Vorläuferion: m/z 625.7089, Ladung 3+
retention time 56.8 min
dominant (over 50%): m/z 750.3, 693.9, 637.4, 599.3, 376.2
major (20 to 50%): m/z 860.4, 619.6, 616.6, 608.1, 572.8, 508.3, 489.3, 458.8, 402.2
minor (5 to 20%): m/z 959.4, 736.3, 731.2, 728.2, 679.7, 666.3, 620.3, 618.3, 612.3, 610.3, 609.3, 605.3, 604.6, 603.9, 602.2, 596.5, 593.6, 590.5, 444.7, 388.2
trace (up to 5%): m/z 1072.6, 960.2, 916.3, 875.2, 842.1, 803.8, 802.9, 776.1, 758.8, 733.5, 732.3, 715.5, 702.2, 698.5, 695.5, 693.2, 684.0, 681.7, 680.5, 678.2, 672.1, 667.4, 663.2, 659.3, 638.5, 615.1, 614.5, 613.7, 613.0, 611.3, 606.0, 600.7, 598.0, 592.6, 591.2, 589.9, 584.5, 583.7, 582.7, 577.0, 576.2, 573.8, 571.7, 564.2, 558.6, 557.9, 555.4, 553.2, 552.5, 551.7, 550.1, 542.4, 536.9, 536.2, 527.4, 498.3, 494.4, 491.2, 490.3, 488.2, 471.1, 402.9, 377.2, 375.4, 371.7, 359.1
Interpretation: (tmt)-EGHIHIVEELLK(tmt), very high
Formula: C80[13C]8H145N19[15N]2O23; Monoisotopic mass: 1874.1031 Da; Error: +0.9 ppm; Bond coverage: 9 of 11; Protein match: Kinase D-interacting substrate of 220 kDa (Kidins220, E9Q9B7); Residues: 81-92; Organism: Mus musculus
Explained peaks: 376.2: y1, 377.2: y1 iso1, 402.2: b5^2, 458.8: b6^2, 489.3: y2, 490.3: y2 iso1, 508.3: b7^2, 553.2: b3, 572.8: b8^2, 602.2: y3, 605.3: y8^2, 619.6: p-H2O^3, 637.4: b9^2, 666.3: b4, 667.4: b4 iso1, 693.9: b10^2, 731.2: y4, 732.3: y4 iso1, 750.3: b11^2, 860.4: y5, 916.3: b6, 959.4: y6, 960.2: y6 iso1, 1072.6: y7

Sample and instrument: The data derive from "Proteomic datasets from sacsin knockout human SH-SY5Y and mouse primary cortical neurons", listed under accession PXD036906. In terms of species, the sample is from Mus musculus. Digestion protease: trypsin. The experiment used CID for fragmentation. Fragment masses are of low resolution, good to about 0.5 m/z.